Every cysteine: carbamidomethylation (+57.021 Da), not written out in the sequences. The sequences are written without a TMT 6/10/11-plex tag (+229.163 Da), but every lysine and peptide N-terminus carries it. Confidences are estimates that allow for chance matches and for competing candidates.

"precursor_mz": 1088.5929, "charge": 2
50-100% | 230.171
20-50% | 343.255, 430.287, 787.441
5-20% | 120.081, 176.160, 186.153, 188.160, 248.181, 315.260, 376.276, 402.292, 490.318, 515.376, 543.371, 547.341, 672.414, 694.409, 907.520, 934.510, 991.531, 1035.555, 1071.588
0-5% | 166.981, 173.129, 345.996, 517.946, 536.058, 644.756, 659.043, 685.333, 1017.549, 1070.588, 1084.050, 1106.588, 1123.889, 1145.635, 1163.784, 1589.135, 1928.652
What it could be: {"LSIEDFTAYGGVFGNK": "near certain"}
Share of listed intensity explained: 80%
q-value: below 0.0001
From protein: V-type proton ATPase subunit S1 (Atp6ap1, Q9R1Q9)
Location: 91-106
Precursor neutral mass: 2175.171 Da
Order taken from the database: G10-V12
What each peak is: 230.171 [intact tag]; 787.441 [b5]; 430.287 [b2]; 343.255 [b1]; 315.260 [a1]; 694.409 [y4]; 547.341 [y3]; 907.520 [y7]; 543.371 [b3]; 376.276 [y1]; 672.414 [b4]; 515.376 [a3]; 120.081 [imm F]; 934.510 [b6]; 490.318 [y2]; 1035.555 [b7]; 402.292 [a2]; 1071.588 [y8 isotope]; 1017.549 [b7-H2O]; 1106.588 [b8]; 1070.588 [y8]

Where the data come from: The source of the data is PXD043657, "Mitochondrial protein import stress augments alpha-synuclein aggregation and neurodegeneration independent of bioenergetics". The analysed material came from Mus musculus. Conditions of this sample: material: spinal cord, Triton X-100 insoluble fraction; extract: 0.5% Triton X-100 insoluble fraction. Digestion was done with trypsin. Mass spectrometer: Orbitrap Fusion Lumos.